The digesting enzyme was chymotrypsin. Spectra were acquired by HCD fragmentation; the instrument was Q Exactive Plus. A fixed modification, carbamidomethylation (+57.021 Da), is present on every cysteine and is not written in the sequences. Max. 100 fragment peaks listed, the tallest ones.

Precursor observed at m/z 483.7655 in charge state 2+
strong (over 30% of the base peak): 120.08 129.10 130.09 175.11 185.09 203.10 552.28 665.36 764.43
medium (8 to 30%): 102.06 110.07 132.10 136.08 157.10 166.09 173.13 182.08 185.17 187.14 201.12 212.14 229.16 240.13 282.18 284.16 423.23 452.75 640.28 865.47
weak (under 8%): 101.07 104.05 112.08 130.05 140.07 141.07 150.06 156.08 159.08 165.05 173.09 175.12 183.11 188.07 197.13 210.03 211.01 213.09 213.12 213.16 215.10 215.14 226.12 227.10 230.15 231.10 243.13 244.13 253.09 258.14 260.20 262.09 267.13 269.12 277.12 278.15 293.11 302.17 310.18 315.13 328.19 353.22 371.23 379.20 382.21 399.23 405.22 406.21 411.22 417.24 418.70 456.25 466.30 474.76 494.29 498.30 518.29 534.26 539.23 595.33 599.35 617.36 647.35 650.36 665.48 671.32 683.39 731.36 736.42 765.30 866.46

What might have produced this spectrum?
TTVIERTF (0.99)

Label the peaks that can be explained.
immonium E 102.06 | immonium F 120.08 | y1 166.09 | internal TV-CO 173.13 | a2 175.11 | internal TV-H2O 183.11 | b2-H2O 185.09 | internal VI-CO 185.17 | internal TV 201.12 | b2 203.10 | internal VI 213.16 | internal IE-CO 215.14 | internal IE 243.13 | y2 267.13 | b3-H2O 284.16 | b3 302.17 | internal IER 399.23 | y3-H2O 405.22 | y3-NH3 406.21 | y3 423.23 | precursor-H2O++ 474.76 | internal VIER 498.30 | y4-H2O 534.26 | y4 552.28 | y5-H2O 647.35 | y5 665.36 | y6 764.43 | y7 865.47